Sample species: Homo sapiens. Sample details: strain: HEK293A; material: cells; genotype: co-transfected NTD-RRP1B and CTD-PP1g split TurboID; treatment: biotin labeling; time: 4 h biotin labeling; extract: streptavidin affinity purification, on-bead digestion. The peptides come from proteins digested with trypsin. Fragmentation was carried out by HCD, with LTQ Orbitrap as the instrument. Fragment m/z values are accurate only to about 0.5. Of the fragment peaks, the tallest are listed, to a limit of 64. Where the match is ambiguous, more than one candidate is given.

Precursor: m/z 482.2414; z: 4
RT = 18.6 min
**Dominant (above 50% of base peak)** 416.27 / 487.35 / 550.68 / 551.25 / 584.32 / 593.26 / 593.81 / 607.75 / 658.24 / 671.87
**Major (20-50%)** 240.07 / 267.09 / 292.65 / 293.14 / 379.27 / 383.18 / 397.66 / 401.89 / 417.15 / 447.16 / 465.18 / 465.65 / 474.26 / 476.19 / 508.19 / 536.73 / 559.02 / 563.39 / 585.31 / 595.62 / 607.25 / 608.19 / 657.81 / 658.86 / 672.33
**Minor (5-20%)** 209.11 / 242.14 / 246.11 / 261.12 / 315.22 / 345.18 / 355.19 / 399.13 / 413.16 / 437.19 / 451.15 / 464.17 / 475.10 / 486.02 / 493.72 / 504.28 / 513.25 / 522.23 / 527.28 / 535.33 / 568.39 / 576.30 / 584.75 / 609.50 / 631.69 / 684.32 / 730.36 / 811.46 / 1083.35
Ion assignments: y2 = 246.11 | b3-H2O = 267.09 | y6²⁺ = 292.65 | y3 = 345.18 | b4-NH3 = 383.18 | y4 = 416.27 | b8²⁺ = 465.18 | y5 = 487.35 | b9²⁺ = 493.72 | b10-H2O²⁺ = 513.25 | b10²⁺ = 522.23 | b11²⁺ = 550.68 | y6 = 584.32 | b12²⁺ = 607.75 | b13²⁺ = 671.87
Candidate: GARDREEDGGGLEPAAVAR
Certainty: high
Other contenders: none
Mods: none | Theoretical neutral mass: 1924.9351 Da | Intensity explained: 31% | Cleavages seen: 10 of 18 | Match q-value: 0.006 | Taxon: Homo sapiens